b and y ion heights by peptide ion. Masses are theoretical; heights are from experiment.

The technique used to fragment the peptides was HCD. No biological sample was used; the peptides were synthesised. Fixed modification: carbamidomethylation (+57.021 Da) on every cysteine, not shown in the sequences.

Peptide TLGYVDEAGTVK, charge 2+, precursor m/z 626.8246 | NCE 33
147.113,26 = y1|215.139,47 = b2|246.181,6 = y2|272.160,30 = b3|347.229,11 = y3|404.250,10 = y4
435.224,5 = b4|475.287,11 = y5|604.330,13 = y6|649.319,3 = b6|719.357,31 = y7|778.362,8 = b7
818.425,34 = y8|981.489,8 = y9|1038.510,100 = y10

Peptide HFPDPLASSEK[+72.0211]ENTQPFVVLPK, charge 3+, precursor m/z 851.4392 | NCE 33
147.113,21 = y1|244.166,100 = y2|285.135,75 = b2|297.637,3 = b5(2+)|354.179,7 = b6(2+)|357.250,45 = y3
389.698,10 = b7(2+)|400.257,7 = y7(2+)|433.214,1 = b8(2+)|456.318,24 = y4|497.214,34 = b4|555.386,10 = y5
594.267,10 = b5|641.309,3 = b11(2+)|702.455,5 = y6|707.351,24 = b6|736.411,3 = y12(2+)|778.388,33 = b7
799.508,78 = y7|813.376,9 = b14(2+)|865.420,16 = b8|927.566,8 = y8|952.452,8 = b9|1028.614,8 = y9
1081.495,31 = b10|1098.534,39 = b19(2+)|1142.657,17 = y10|1271.699,15 = y11|1281.611,18 = b11|1410.654,18 = b12
1471.816,3 = y12|1524.697,6 = b13|1625.744,3 = b14|1753.803,9 = b15

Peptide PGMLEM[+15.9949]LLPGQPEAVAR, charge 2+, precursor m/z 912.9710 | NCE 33
155.081,7 = b2|175.119,5 = y1|286.122,16 = b3|399.206,6 = b4|416.262,5 = y4|528.249,11 = b5
642.357,9 = y6|675.284,5 = b6|788.368,6 = b7|901.452,8 = b8|924.490,100 = y9|1037.574,23 = y10
1150.658,13 = y11|1426.736,3 = y13

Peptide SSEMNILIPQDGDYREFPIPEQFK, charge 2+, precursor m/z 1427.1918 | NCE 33
147.113,2 = y1|294.181,3 = y2|304.114,5 = b3|422.240,7 = y3|435.154,2 = b4|549.197,10 = b5
551.282,6 = y4|648.335,100 = y5

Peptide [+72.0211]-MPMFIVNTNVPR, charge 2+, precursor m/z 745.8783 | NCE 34
175.119,51 = y1|272.172,45 = y2|586.331,12 = y5|700.374,42 = y6|799.442,100 = y7|912.526,87 = y8
1059.595,42 = y9

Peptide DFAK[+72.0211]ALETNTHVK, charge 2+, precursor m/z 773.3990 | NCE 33
147.113,20 = y1|246.181,6 = y2|263.103,48 = b2|334.140,19 = b3|383.240,15 = y3|471.256,1 = y8(2+)
484.288,10 = y4|534.256,16 = b4|598.331,10 = y5|605.293,11 = b5|606.833,7 = y10(2+)|642.351,3 = y11(2+)
699.378,25 = y6|718.377,2 = b6|828.421,39 = y7|941.505,62 = y8|1012.542,100 = y9|1212.658,25 = y10
1283.695,13 = y11|1300.617,1 = b11

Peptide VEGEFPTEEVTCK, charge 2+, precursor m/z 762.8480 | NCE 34
147.113,9 = y1|229.118,43 = b2|286.140,20 = b3|307.143,11 = y2|408.191,24 = y3|415.182,11 = b4
482.226,14 = y8(2+)|507.260,12 = y4|555.760,6 = y9(2+)|562.251,2 = b5|636.302,12 = y5|765.345,9 = y6
866.392,12 = y7|889.394,2 = b8|963.445,100 = y8|1110.514,29 = y9|1239.556,4 = y10|1296.578,25 = y11
1425.620,2 = y12

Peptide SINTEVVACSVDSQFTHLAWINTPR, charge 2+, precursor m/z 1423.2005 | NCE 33
175.119,29 = y1|201.123,36 = b2|272.172,89 = y2|315.166,41 = b3|373.219,35 = y3|416.214,39 = b4
487.262,67 = y4|545.257,51 = b5|600.346,64 = y5|644.325,25 = b6|786.426,91 = y6|857.463,100 = y7
970.547,78 = y8|1107.606,50 = y9|1208.653,44 = y10|1570.812,51 = y13

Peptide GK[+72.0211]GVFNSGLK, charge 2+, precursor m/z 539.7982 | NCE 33
147.113,14 = y1|258.145,26 = b2|260.197,2 = y2|315.166,20 = b3|317.218,7 = y3|404.250,13 = y4
414.235,2 = b4|511.287,3 = y9(2+)|518.293,12 = y5|665.362,34 = y6|675.346,2 = b6|764.430,11 = y7
821.452,100 = y8

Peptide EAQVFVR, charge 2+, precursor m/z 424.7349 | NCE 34
175.119,53 = y1|201.087,4 = b2|260.666,1 = y4(2+)|274.187,27 = y2|329.146,4 = b3|421.256,100 = y3
520.324,71 = y4|648.383,35 = y5|719.420,7 = y6

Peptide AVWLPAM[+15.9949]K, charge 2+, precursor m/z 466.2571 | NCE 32
147.113,18 = y1|171.113,45 = b2|231.623,1 = y4(2+)|294.148,11 = y2|357.192,12 = b3|365.185,6 = y3
381.204,11 = y6(2+)|430.739,1 = y7(2+)|462.238,100 = y4|470.276,4 = b4|575.322,28 = y5|638.366,4 = b6
761.401,25 = y6|785.401,1 = b7|860.470,1 = y7

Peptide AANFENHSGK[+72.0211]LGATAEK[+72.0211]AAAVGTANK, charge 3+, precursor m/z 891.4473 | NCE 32
143.081,26 = b2|147.113,21 = y1|257.124,15 = b3|261.156,29 = y2|332.193,29 = y3|404.193,3 = b4
433.241,11 = y4|490.262,100 = y5|501.783,4 = y10(2+)|533.235,6 = b5|564.757,17 = b10(2+)|566.304,5 = y11(2+)
589.330,50 = y6|621.299,12 = b11(2+)|647.278,9 = b6|649.810,10 = b12(2+)|652.346,2 = y13(2+)|660.367,37 = y7
685.328,13 = b13(2+)|716.376,3 = y15(2+)|731.405,62 = y8|735.852,1 = b14(2+)|772.918,4 = y16(2+)|784.337,7 = b7
802.442,93 = y9|871.369,6 = b8|928.391,9 = b9|1002.558,56 = y10|1070.553,2 = y21(2+)|1120.551,2 = b22(2+)
1128.507,37 = b10|1131.600,38 = y11|1135.075,6 = y22(2+)|1171.075,1 = b23(2+)|1202.638,27 = y12|1241.591,31 = b11
1263.615,2 = b25(2+)|1265.630,1 = y24(2+)|1298.612,9 = b12|1303.685,16 = y13|1369.650,13 = b13|1374.722,5 = y14
1431.744,2 = y15|1470.697,5 = b14|1541.734,1 = b15|1544.828,1 = y16|1670.777,15 = b16

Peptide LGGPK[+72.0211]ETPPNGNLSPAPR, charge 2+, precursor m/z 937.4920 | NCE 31
171.113,1 = b2|175.119,20 = y1|228.134,3 = b3|272.172,6 = y2|325.187,2 = b4|343.209,2 = y3
440.262,22 = y4|511.773,3 = y10(2+)|525.303,12 = b5|527.294,10 = y5|560.299,16 = y11(2+)|610.823,1 = y12(2+)
640.378,1 = y6|654.346,8 = b6|754.421,2 = y7|755.393,9 = b7|775.402,3 = y14(2+)|811.442,4 = y8
823.928,4 = y15(2+)|850.436,1 = b17(2+)|852.439,2 = y16(2+)|852.446,2 = b8|880.950,1 = y17(2+)|925.485,1 = y9
949.499,1 = b9|1022.538,11 = y10|1119.591,100 = y11|1220.638,26 = y12|1347.690,1 = b13|1349.681,16 = y13
1434.722,1 = b14|1549.797,2 = y14|1602.812,1 = b16